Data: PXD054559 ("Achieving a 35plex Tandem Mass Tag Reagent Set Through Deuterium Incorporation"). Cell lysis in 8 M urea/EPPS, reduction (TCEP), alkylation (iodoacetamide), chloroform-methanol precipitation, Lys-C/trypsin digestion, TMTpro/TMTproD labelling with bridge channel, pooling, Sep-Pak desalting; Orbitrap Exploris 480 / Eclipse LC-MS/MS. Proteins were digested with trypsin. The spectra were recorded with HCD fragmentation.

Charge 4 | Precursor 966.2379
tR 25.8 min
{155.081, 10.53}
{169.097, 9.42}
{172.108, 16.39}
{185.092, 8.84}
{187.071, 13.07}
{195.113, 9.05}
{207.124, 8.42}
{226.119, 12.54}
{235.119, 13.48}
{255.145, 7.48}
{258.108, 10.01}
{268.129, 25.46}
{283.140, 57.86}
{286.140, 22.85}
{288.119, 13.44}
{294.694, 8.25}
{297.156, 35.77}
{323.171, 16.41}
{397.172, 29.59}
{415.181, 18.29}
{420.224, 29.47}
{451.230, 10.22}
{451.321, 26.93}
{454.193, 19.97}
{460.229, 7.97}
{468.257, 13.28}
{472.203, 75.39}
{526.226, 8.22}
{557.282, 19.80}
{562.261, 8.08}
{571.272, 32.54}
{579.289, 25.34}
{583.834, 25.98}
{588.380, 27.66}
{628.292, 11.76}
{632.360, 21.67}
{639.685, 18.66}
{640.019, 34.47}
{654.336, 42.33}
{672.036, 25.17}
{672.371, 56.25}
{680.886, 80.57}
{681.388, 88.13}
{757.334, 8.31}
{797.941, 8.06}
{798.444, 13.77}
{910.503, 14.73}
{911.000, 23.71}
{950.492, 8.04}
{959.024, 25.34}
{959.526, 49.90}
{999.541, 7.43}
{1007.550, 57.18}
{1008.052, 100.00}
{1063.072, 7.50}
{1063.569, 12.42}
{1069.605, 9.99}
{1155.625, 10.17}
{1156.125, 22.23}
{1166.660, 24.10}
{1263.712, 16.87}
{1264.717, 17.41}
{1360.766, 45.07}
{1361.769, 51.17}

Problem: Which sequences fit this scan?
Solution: (ac)-AATEGVGEAAQGGEPGQPAQPPPQPHPPPPQQQHK(tmtpro) (prob. 99%)

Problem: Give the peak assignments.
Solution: 451.321: y1, 588.380: y2, 294.694: y2^2+, 1069.605: y6, 1166.660: y7, 583.834: y7^2+, 1263.712: y8, 632.360: y8^2+, 1360.766: y9, 680.886: y9^2+, 797.941: y11^2+, 910.503: y13^2+, 959.024: y14^2+, 639.685: y14^3+, 1007.550: y15^2+, 672.036: y15^3+, 1155.625: y18^2+, 185.092: b2, 286.140: b3, 415.181: b4, 472.203: b5, 571.272: b6, 628.292: b7, 757.334: b8, 672.371: y9-NH3^2+, 1063.072: y16-NH3^2+, 268.129: b3-H2O, 397.172: b4-H2O, 454.193: b5-H2O, 155.081: int(PG), 169.097: int(PA), 187.071: int(EG), 195.113: int(PP), 207.124: int(PH-CO), 226.119: int(QP), 235.119: int(PH), 258.108: int(GEA), 283.140: int(PGQ), 288.119: int(TEG), 297.156: int(QPA), 323.171: int(QPP), 420.224: int(QPPP), 451.230: int(PPQQ), 460.229: int(PQPH), 557.282: int(PPQPH), 579.289: int(PPQQQ), 654.336: int(PPPQPH), 640.019: y14^3+ 13C, 681.388: y9^2+ 13C, 798.444: y11^2+ 13C, 911.000: y13^2+ 13C, 959.526: y14^2+ 13C, 1008.052: y15^2+ 13C, 1063.569: y16-NH3^2+ 13C, 1156.125: y18^2+ 13C, 1264.717: y8 13C, 1361.769: y9 13C

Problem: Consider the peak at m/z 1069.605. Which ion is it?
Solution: Peak at m/z 1069.605, assigned y6: the last 6 residues (PQQQHK), charge 1+.

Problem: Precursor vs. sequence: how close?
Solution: Calculation gives m/z 966.2362, hence an error of +1.8 ppm.